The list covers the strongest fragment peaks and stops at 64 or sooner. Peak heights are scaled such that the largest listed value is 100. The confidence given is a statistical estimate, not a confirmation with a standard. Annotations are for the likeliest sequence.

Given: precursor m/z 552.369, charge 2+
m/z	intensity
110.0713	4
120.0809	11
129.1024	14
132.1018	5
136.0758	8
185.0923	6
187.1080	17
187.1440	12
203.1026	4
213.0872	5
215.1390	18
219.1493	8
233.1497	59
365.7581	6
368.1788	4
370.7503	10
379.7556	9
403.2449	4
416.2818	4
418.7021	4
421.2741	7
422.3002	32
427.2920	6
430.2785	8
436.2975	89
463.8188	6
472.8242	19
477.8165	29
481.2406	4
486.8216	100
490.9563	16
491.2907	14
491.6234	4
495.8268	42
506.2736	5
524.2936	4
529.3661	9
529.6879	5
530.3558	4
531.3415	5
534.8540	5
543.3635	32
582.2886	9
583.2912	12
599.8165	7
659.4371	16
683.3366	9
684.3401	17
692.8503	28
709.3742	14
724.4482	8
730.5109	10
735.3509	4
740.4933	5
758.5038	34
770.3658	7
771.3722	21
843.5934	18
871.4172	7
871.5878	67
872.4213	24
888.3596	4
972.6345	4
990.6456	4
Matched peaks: 132.10: y1, 233.15: y2, 403.24: b3, 531.34: b4, 659.44: b5, 758.50: b6, 379.76: b6^2, 871.59: b7, 436.30: b7^2, 972.63: b8, 486.82: b8^2, 215.14: y2-H2O, 427.29: y4-H2O, 740.49: b6-H2O, 370.75: b6-H2O^2, 477.82: b8-H2O^2, 219.15: a2, 730.51: a6, 843.59: a7, 543.36: parent-H2O^2, 120.08: imm. F
What it could be:
1. FVRKKVITI: firm, 99%
Calculated monoisotopic mass: 1102.7226 Da; Backbone bonds with an ion: 6 of 8; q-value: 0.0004

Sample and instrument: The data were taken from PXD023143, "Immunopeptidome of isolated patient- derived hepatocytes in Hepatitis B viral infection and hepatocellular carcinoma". The biological material was derived from Homo sapiens. Sample conditions: extract: HLA-I bound peptides (immunoprecipitation). Undigested sample; no protease applied. Fragmentation: HCD; instrument: Orbitrap Fusion Lumos.